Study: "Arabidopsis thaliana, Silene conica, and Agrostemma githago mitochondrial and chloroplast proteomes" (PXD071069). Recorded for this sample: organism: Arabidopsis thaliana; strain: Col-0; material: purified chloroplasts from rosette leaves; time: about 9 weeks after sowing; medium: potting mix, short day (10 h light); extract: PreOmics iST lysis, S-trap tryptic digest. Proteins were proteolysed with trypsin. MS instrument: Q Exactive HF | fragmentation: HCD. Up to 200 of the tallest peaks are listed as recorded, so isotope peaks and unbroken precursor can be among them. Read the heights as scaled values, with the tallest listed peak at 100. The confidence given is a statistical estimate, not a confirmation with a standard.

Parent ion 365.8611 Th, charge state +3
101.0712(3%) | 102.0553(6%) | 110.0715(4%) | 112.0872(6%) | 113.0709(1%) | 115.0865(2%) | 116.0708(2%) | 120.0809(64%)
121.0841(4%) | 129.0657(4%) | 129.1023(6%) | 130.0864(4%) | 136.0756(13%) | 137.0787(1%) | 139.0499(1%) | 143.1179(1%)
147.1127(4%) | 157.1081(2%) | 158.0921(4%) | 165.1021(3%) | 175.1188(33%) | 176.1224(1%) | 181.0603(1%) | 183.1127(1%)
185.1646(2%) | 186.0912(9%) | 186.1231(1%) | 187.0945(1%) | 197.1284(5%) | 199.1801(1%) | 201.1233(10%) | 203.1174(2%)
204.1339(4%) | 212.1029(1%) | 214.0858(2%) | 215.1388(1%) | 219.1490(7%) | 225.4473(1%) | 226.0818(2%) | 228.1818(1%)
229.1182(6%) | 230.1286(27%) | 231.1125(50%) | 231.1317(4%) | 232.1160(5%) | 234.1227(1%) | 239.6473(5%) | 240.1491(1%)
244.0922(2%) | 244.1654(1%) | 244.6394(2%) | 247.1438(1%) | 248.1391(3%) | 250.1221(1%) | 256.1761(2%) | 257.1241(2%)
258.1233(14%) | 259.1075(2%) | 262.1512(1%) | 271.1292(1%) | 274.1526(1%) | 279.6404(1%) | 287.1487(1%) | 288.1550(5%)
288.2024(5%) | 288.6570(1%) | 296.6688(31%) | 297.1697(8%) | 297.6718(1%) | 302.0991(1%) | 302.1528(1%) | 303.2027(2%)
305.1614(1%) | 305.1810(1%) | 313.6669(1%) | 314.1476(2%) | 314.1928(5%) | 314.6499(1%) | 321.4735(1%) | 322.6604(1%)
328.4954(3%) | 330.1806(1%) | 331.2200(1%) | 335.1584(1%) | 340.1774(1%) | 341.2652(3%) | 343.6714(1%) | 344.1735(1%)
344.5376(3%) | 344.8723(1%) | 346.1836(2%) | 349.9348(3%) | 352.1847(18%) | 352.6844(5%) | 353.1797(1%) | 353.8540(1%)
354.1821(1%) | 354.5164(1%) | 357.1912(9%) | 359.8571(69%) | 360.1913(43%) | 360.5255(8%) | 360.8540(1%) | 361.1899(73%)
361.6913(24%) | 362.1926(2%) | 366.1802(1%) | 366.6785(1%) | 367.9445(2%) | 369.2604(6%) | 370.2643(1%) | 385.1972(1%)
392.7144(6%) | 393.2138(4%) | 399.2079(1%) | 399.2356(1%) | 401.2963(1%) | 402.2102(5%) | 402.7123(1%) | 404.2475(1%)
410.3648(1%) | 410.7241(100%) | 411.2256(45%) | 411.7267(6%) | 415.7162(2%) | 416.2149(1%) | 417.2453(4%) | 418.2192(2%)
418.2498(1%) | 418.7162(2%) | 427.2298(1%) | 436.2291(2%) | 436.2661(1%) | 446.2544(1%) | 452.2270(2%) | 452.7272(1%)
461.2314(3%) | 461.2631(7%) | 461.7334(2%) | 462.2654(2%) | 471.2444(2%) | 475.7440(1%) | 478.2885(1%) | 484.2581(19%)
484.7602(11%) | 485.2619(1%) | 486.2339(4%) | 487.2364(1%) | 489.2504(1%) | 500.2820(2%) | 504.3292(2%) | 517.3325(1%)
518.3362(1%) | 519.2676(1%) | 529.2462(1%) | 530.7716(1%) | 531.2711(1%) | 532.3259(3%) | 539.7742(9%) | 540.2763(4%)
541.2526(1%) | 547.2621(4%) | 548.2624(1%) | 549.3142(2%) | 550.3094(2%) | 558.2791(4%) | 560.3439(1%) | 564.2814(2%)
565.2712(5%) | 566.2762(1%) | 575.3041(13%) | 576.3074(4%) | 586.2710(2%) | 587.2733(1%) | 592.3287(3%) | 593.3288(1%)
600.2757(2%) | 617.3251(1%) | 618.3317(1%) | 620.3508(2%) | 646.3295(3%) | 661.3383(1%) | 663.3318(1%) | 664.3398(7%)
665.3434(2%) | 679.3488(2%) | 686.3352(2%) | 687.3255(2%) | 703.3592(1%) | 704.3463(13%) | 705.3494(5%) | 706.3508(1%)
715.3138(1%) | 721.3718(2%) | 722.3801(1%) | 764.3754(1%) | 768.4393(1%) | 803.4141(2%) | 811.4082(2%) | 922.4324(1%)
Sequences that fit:
#1 QFVENFRR | high, 99%
PTMs: none; Chemical formula: C49H74N16O13; Precursor error: -0.6 ppm; Neutral mass: 1094.561 Da
Peak assignments: 410.72 y6^2, 361.19 y5^2, 359.86 precursor-H2O^3, 120.08 immonium F, 411.23 y6^2 iso1, 360.19 precursor-H2O^3 iso1, 175.12 y1, 296.67 y4^2, 361.69 y5^2 iso1, 484.26 y7^2, 352.18 y5-H2O^2, 258.12 b2-H2O, 704.35 y5-NH3, 575.30 y4-NH3, 484.76 y7^2 iso1, 201.12 VE-CO internal, 357.19 b3-H2O, 297.17 y4^2 iso1, 360.53 precursor-H2O^3 iso2, 461.26 y3-NH3, 219.15 FV-CO internal, 102.06 immonium E, 229.12 VE internal, 112.09 immonium R-NH3, 411.73 y6^2 iso2, 352.68 y5-H2O^2 iso1, 705.35 y5-NH3 iso1, 314.19 y2-NH3, 239.65 y3^2, 288.16 y4-NH3^2, 402.21 y6-NH3^2, 547.26 ENFR internal, 486.23 b4-H2O, 121.08 immonium F iso1, 576.31 y4-NH3 iso1, 158.09 y1-NH3, 592.33 y4, 248.14 a2, 461.23 b7^2, 101.07 a1, 157.11 y1-H2O, 226.08 EN-H2O internal, 721.37 y5, 259.11 b2-NH3, 803.41 y6-NH3, 461.73 b7^2 iso1, 452.23 b7-H2O^2, 362.19 y5^2 iso2, 244.09 EN internal, 418.22 NFR internal, 600.28 b5-H2O, 462.27 y3-NH3 iso1, 478.29 y3, 176.12 y1 iso1, 288.66 y4-NH3^2 iso1, 452.73 b7-H2O^2 iso1, 485.26 y7^2 iso2, 722.38 y5 iso1, 548.26 ENFR internal iso1, 402.71 y6-NH3^2 iso1, 487.24 b4-H2O iso1, 297.67 y4^2 iso2, 240.15 y3^2 iso1, 274.15 y6^3, 475.74 y7-NH3^2, 247.14 FV internal, 703.36 y5-H2O, 331.22 y2, 706.35 y5-NH3 iso2, 593.33 y4 iso1